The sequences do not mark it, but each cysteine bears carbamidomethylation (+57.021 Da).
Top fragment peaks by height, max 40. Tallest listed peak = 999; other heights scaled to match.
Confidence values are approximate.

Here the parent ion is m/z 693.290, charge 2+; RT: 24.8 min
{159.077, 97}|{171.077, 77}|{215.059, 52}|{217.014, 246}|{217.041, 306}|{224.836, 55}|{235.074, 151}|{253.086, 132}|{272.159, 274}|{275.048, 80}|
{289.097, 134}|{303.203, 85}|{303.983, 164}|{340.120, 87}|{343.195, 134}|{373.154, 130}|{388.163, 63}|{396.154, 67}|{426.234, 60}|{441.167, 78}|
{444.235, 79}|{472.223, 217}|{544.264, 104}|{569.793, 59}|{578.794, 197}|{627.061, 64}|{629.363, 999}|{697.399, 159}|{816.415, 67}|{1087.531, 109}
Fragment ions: 159.08 is b2 | 235.07 is y2-H2O | 253.09 is y2 | 272.16 is b3 | 340.12 is y3 | 343.20 is b4 | 426.23 is b5-H2O | 441.17 is y4
Plausible peptides: {"SALATEDQETSM[+15.9949]S": "99%"}
Mods: oxidation on M12; Formula: C53H88N14O27S; Theoretical neutral mass: 1384.5664 Da; Cleavages seen: 6 of 12; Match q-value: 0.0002; Source protein: ATCAY kinesin light chain interacting caytaxin (ATCAY, A0AAA9SB34); Organism: Bos taurus; Order not fixed by the main ion series: S1-A2, T5-E9, M12-S13

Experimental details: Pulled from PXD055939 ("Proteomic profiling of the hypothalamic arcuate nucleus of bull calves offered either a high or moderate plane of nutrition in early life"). Sample organism: Bos taurus. Sample details: material: hypothalamic arcuate nucleus. Cleavage enzyme: trypsin. Fragmentation was carried out by HCD, with Q Exactive HF as the instrument.